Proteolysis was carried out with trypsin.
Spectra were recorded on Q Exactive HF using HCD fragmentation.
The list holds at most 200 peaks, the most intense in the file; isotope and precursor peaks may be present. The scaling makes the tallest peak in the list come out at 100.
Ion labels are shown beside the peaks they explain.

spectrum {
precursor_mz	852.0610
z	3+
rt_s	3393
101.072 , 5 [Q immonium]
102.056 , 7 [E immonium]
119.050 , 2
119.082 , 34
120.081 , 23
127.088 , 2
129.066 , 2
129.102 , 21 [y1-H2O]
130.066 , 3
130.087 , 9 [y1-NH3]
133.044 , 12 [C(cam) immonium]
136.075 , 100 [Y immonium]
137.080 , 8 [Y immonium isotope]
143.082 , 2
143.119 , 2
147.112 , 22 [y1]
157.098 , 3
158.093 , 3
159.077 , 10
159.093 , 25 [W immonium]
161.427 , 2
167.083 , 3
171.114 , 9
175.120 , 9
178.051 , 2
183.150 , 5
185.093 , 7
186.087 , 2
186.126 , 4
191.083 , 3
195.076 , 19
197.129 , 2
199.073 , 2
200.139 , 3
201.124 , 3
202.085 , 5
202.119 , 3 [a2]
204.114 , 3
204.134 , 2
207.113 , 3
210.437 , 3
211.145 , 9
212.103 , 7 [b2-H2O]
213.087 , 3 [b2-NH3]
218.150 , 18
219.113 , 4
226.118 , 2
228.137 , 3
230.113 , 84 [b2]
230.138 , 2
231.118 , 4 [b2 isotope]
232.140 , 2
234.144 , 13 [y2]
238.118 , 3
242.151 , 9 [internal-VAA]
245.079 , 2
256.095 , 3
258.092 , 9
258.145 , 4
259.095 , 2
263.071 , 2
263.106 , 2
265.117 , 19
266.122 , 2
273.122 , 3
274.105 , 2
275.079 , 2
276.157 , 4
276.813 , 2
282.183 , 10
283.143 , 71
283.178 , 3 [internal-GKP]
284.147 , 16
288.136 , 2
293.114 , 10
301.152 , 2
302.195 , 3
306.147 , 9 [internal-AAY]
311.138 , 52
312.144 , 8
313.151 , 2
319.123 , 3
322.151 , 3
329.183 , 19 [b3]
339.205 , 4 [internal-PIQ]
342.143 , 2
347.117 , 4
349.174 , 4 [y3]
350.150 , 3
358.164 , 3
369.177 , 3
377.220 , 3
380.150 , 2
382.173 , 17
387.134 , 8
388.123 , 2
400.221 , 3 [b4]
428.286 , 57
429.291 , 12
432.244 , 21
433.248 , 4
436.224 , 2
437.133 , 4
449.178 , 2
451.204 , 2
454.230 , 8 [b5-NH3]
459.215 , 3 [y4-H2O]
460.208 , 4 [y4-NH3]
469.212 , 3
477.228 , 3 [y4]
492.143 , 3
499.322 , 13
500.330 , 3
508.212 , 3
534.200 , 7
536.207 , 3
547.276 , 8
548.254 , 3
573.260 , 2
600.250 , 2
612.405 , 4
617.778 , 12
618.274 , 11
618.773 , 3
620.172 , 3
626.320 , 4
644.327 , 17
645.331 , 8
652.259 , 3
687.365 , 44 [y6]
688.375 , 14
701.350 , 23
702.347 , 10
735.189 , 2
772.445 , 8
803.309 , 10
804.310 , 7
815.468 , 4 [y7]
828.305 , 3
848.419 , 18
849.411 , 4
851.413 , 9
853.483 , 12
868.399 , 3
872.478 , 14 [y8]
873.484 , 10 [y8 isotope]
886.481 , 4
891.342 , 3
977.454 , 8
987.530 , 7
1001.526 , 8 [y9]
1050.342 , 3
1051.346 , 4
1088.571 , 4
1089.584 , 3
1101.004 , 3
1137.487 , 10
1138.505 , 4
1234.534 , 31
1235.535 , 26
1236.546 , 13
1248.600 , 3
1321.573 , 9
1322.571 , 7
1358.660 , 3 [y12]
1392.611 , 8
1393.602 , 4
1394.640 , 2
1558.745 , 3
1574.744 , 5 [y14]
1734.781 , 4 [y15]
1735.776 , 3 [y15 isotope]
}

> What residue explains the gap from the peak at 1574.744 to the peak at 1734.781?
The spacing of 160.037 matches cysteine (C) with carbamidomethylation, whose residue mass is 160.031.

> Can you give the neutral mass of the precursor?
Neutral mass: 2553.161 Da; formula: (m/z − 1.00728) × 3.

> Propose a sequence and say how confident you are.
TQVAAYWC(cam)SEDELEGKPIQDSK (prob. 0.99)

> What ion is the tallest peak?
m/z 136.075 represents Y immonium, namely the immonium ion of tyrosine.

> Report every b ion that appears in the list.
b2, b3 and b4.